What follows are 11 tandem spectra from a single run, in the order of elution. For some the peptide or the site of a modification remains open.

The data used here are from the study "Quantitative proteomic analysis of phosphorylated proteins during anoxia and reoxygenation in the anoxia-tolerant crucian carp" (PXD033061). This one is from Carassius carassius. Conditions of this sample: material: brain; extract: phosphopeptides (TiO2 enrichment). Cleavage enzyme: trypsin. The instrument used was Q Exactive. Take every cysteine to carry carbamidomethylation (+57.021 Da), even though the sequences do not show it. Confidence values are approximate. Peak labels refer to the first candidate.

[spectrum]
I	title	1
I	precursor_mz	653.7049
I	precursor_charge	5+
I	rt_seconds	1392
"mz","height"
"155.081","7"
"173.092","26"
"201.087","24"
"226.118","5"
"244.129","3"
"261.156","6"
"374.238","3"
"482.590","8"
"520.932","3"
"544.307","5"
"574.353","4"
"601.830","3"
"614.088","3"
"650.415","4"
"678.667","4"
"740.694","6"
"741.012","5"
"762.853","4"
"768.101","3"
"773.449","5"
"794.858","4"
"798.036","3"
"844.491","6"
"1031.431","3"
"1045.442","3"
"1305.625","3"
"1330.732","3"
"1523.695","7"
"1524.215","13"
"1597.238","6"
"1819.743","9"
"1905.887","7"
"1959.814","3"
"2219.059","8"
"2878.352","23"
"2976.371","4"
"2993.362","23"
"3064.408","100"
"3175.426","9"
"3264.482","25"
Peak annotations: -
Assignment: unidentified

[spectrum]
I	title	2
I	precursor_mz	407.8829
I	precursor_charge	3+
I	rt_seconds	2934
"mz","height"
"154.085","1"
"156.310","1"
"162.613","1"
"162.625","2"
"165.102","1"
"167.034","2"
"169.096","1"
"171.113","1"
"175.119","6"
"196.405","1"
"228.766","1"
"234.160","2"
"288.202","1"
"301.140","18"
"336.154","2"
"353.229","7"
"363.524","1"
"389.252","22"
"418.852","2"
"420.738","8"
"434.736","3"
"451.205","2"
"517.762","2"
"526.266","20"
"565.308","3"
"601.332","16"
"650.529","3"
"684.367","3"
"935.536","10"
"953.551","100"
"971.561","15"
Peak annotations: y_1 +R at 175.119; y_2 +I at 288.202; y_3 +T at 389.252; y_5 +PD at 601.332; y_8 2+ +LRT(+79.97) at 526.266; b_2 +GI at 171.113; y_6-H3PO4 at 684.367; y_7-H3PO4 2+ at 420.738; y_8-H3PO4 at 953.551; y_8-NH3 2+ at 517.762; internal LRT(+79.97) at 451.205
Assignment: GILRT(+79.97)PDTIR, probability 95%

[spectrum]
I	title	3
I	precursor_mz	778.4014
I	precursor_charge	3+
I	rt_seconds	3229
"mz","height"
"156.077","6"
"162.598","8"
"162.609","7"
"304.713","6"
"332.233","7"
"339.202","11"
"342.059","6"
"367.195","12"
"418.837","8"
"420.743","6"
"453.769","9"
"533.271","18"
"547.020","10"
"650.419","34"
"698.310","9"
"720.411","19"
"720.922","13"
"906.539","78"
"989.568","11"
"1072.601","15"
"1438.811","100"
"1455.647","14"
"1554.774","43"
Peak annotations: -
Assignment: unassigned

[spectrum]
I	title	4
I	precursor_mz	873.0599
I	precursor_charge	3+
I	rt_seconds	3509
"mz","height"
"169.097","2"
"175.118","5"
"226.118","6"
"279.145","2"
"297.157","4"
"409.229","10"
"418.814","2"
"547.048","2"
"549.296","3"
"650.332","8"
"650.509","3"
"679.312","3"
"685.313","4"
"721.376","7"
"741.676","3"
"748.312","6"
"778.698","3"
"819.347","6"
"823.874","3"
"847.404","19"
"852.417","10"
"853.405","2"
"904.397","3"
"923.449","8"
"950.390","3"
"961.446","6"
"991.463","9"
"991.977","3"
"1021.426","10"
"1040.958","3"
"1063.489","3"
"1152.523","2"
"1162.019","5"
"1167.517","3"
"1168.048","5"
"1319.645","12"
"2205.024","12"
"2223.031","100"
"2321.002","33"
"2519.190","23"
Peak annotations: y_1 +R at 175.118; y_3 +PH at 409.229; y_6 +TAS(+79.97) at 748.312; y_7 +A at 819.347; y_8 +M at 950.390; y_9 +A at 1021.426; y_21 at 2321.002; b_2 +AP at 169.097; b_3 +Q at 297.157; y_6-H3PO4 at 650.332; y_7-H3PO4 at 721.376; y_8-H3PO4 at 852.417; y_9-H3PO4 at 923.449; y_13-H3PO4 at 1319.645; y_18-H3PO4 2+ at 991.463; y_20-H3PO4 2+ at 1063.489; y_21-H3PO4 at 2223.031; b_3-H2O at 279.145; internal PQ at 226.118
Assignment: APQPGSPNYCKPDALAMATAS(+79.97)PHR, probability 95%

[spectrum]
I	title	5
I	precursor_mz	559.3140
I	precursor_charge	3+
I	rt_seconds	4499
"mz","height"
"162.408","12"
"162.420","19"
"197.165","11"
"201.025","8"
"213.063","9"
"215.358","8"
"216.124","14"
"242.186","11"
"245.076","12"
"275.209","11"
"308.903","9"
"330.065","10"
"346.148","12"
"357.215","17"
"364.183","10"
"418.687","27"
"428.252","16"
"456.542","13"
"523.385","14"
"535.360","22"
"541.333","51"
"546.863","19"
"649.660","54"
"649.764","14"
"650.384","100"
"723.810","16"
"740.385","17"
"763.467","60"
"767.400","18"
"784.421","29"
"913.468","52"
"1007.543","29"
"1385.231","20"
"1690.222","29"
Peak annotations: y_8 at 1007.543; b_2 +KI at 242.186; b_3 +D at 357.215; b_4 +A at 428.252; b_5 +L at 541.333; b_7 +QD at 784.421; b_8 +E at 913.468; b_7-NH3 at 767.400
Assignment: KIDALQDEISFLRK, probability 70%

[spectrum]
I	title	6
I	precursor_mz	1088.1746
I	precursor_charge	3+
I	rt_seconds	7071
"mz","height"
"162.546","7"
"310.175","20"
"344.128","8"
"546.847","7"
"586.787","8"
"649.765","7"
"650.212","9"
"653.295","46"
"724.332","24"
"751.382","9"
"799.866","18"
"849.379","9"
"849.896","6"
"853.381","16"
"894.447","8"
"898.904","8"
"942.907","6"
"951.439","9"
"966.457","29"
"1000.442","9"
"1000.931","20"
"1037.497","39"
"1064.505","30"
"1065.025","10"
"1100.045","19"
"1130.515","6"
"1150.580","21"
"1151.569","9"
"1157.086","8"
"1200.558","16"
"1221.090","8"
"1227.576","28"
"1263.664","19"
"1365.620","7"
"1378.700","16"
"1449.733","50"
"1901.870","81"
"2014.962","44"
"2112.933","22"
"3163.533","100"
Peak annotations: y_2 +YK at 310.175; y_5 +PMD at 653.295; y_6 +A at 724.332; y_7 +E at 853.381; y_8 +L at 966.457; y_9 +A at 1037.497; y_10 +L at 1150.580; y_11 +L at 1263.664; y_12 +D at 1378.700; y_13 +A at 1449.733; b_6 at 751.382; b_10 2+ at 649.765; b_16 2+ at 942.907; b_18 +DL at 2112.933; b_10-H3PO4 at 1200.558; b_17-H3PO4 at 1901.870; b_17-H3PO4 2+ at 951.439; b_18-H3PO4 at 2014.962; b_20-H3PO4 2+ at 1100.045; b_22-H3PO4 2+ at 1221.090; internal PMD at 344.128
Assignment: VTQREHS(+79.97)NEHVTESVADLLALEAPMDYK, probability 85%

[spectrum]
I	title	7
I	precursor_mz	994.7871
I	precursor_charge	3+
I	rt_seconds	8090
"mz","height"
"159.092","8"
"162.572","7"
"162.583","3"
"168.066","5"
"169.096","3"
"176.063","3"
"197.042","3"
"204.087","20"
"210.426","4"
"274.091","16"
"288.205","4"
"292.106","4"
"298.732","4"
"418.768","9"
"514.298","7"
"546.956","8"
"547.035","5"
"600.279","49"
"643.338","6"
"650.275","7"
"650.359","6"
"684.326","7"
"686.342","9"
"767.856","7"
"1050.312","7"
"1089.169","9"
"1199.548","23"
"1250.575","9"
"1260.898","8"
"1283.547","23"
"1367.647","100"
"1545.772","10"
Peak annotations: -
Assignment: no peptide assigned

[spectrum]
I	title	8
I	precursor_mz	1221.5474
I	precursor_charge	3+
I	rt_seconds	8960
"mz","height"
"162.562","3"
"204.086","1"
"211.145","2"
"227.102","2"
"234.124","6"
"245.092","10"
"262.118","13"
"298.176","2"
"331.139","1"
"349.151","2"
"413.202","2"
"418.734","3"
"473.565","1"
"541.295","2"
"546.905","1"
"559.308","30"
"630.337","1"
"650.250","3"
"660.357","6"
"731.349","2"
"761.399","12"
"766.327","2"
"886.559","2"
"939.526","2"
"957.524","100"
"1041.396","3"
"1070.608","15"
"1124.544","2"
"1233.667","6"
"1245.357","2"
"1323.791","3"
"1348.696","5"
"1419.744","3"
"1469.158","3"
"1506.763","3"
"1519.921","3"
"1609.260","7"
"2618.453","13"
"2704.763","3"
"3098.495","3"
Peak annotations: y_5 at 559.308; y_6 +T at 660.357; y_7 +T at 761.399; y_9 +PV at 957.524; y_10 +L at 1070.608; y_11 +Y at 1233.667; y_12 +D at 1348.696; y_13 +A at 1419.744; y_14 +S at 1506.763; b_2 +NF at 262.118; b_3 +S at 349.151; y_5-H2O at 541.295; b_2-NH3 at 245.092; b_3-H2O at 331.139; a_2 at 234.124; internal PL at 211.145; internal SPL at 298.176; internal PSVE at 413.202
Assignment: NFSPLATDIMSHTCGS(+79.97)LDESADYLPVTTPSVEK, probability 25%; else NFSPLATDIMS(+79.97)HTCGSLDESADYLPVTTPSVEK, probability 25%; else NFSPLAT(+79.97)DIMSHTCGSLDESADYLPVTTPSVEK, probability 15%; else NFSPLATDIMSHT(+79.97)CGSLDESADYLPVTTPSVEK, probability 15%

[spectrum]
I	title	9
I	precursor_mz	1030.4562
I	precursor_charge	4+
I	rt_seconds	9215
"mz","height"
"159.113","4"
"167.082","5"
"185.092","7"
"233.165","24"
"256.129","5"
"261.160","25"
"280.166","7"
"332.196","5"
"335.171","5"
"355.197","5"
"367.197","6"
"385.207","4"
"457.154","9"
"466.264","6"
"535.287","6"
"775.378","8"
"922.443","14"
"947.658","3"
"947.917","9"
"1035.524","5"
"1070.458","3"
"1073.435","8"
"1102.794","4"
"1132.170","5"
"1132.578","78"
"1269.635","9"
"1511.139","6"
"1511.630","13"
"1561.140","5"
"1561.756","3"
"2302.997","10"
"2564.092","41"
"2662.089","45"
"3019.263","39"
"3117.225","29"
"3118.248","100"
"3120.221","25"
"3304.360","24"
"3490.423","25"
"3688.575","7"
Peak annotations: y_6 at 775.378; y_7 +F at 922.443; y_8 +L at 1035.524; y_9 +P at 1132.578; y_10 +H at 1269.635; y_12 +YE at 1561.756; y_20 at 2662.089; y_24 at 3118.248; y_26 +SV at 3304.360; y_28 +SV at 3490.423; y_31 4+ +PSI at 947.658; b_2 +FL at 261.160; b_3 +A at 332.196; a_2 at 233.165; internal PS-H2O at 167.082; internal PS at 185.092; internal APS at 256.129; internal PSIS at 385.207; internal PEDD at 457.154
Assignment: FLAPSISVSVPEDDPY(+79.97)HSDEEYYEHPLFSPEWTR, probability 40%; else FLAPSISVSVPEDDPYHSDEEY(+79.97)YEHPLFSPEWTR, probability 35%; else FLAPSISVSVPEDDPYHSDEEYY(+79.97)EHPLFSPEWTR, probability 5%

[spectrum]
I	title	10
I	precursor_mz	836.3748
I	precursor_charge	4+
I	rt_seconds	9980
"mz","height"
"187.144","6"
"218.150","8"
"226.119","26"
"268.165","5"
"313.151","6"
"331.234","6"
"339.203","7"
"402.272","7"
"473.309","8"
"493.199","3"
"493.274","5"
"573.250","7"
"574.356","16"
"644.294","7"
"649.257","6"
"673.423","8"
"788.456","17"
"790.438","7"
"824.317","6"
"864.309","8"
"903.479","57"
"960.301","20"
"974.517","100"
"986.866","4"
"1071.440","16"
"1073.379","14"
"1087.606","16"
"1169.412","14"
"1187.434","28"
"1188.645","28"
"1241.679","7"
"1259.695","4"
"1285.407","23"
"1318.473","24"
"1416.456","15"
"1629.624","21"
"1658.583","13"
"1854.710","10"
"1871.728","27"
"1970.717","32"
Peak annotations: y_2 +AK at 218.150; y_3 +L at 331.234; y_4 +A at 402.272; y_5 +A at 473.309; y_6 +T at 574.356; y_7 +V at 673.423; y_8 +D at 788.456; y_9 +D at 903.479; y_10 +A at 974.517; y_11 +L at 1087.606; y_12 +T at 1188.645; y_13 +A at 1259.695; b_4 at 493.199; b_11 at 1285.407; b_12 +M at 1416.456; b_14 +LE at 1658.583; b_17 +SPQ at 1970.717; y_13-H2O at 1241.679; y_16-H2O 2+ at 790.438; b_6-H3PO4 at 649.257; b_9-H3PO4 at 960.301; b_10-H3PO4 at 1073.379; b_11-H3PO4 at 1187.434; b_12-H3PO4 at 1318.473; b_15-H3PO4 2+ at 824.317; b_15-H2O 2+ at 864.309; internal PQ at 226.119; internal SPQ at 313.151; internal PQL at 339.203
Assignment: HSHMS(+79.97)SS(+79.97)GSINMLESPQLATLADDVTAALAK, probability 20%; else HSHMSS(+79.97)S(+79.97)GSINMLESPQLATLADDVTAALAK, probability 15%; else HSHMS(+79.97)SSGS(+79.97)INMLESPQLATLADDVTAALAK, probability 10%; else HSHMSS(+79.97)SGS(+79.97)INMLESPQLATLADDVTAALAK, probability 10%

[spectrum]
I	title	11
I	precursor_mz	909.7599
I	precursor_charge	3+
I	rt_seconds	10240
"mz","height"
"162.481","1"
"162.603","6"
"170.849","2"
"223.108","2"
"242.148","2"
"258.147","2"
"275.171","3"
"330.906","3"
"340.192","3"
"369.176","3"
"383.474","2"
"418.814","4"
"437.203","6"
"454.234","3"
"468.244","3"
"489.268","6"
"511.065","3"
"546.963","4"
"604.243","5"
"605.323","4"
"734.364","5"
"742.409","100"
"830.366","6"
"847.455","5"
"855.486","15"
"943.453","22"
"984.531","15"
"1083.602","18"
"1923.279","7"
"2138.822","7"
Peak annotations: y_2 +QK at 275.171; y_4 +DV at 489.268; y_7 +PGV at 742.409; y_8 +L at 855.486; y_9 +E at 984.531; y_10 +V at 1083.602; y_2-NH3 at 258.147; b_9-H3PO4 at 830.366; b_10-H3PO4 at 943.453; internal AGL at 242.148; internal PGVD at 369.176; internal PGVDV at 468.244
Assignment: SS(+79.97)MAGLSVDIPS(+79.97)PLEVELPGVDVQK, probability 35%; else S(+79.97)SMAGLSVDIPS(+79.97)PLEVELPGVDVQK, probability 30%; else SSMAGLS(+79.97)VDIPS(+79.97)PLEVELPGVDVQK, probability 25%